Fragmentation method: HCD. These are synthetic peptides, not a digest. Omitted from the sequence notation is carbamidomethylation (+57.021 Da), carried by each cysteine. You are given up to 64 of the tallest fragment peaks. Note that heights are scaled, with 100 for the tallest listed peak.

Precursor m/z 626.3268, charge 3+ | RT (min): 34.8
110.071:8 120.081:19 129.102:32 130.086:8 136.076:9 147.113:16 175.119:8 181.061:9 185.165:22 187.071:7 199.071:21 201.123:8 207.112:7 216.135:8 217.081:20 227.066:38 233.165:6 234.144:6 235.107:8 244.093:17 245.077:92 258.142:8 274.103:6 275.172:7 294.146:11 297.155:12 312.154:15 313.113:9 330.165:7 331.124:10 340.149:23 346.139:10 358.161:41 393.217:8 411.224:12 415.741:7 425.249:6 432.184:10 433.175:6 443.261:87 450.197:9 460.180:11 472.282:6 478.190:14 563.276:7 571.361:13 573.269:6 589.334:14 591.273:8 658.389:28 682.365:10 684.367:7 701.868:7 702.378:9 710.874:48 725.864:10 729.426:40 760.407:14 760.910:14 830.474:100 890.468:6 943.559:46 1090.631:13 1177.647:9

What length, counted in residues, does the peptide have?
The peptide is 18 residues long.

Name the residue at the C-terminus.
Lysine, symbol K.

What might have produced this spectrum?
EDLVGGESFITASKPAQK
Confidence: near certain, 99%

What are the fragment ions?
y1	147.113
y2	275.172
y4	443.261
y5	571.361
y6	658.389
y7	729.426
y8	830.474
y8(2+)	415.741
y9	943.559
y9(2+)	472.282
y10	1090.631
y11	1177.647
y11(2+)	589.334
y13(2+)	682.365
y14(2+)	710.874
y15(2+)	760.407
b2	245.077
b3	358.161
y1-H2O	129.102
y1-NH3	130.086
y2-NH3	258.142
y4-H2O	425.249
y14-H2O(2+)	701.868
b2-H2O	227.066
b3-H2O	340.149
a2	217.081
a3	330.165
internal GE	187.071
internal SF-CO	207.112
internal SK	216.135
internal SF	235.107
internal GGE	244.093
internal GES	274.103
internal PAQ	297.155
internal GGES	331.124
immonium F	120.081
y15(2+) M+1	760.910

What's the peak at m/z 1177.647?
The peak at m/z 1177.647 is the ion y11, which here means the last 11 residues (SFITASKPAQK), charge 1+.